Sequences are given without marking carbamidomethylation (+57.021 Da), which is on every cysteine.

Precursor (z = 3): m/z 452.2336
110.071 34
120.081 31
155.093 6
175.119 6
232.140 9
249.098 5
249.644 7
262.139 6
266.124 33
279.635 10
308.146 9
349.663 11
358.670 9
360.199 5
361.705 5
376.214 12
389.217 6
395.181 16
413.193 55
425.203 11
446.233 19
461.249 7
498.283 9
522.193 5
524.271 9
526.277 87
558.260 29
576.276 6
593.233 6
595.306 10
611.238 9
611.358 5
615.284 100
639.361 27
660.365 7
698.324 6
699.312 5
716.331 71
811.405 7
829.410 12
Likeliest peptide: YMRQHLDHVR
Assignment confidence: 85%
Other candidates: something unlisted, probability 15%
Error: +4.8 ppm; Share of listed intensity explained: 45%; Bond coverage: 3 of 9; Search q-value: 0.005; Taxon: Homo sapiens; Neutral mass: 1353.679 Da
Assignments: 110.071 -> H immonium, 175.119 -> y(1), 266.124 -> QH internal, 349.663 -> b(5)-18^2, 358.670 -> b(5)^2, 446.233 -> prec-18^3, 526.277 -> y(4), 639.361 -> y(5), 698.324 -> b(5)-18, 699.312 -> b(5)-17, 716.331 -> b(5), 811.405 -> b(6)-18, 829.410 -> b(6)

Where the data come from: Sample: Homo sapiens. The sample: material: colon biopsy tissue; clinical group: severe ulcerative colitis; treatment: none (no infliximab history). The proteins had been digested by trypsin. Instrument = Orbitrap Exploris 480; fragmentation = HCD.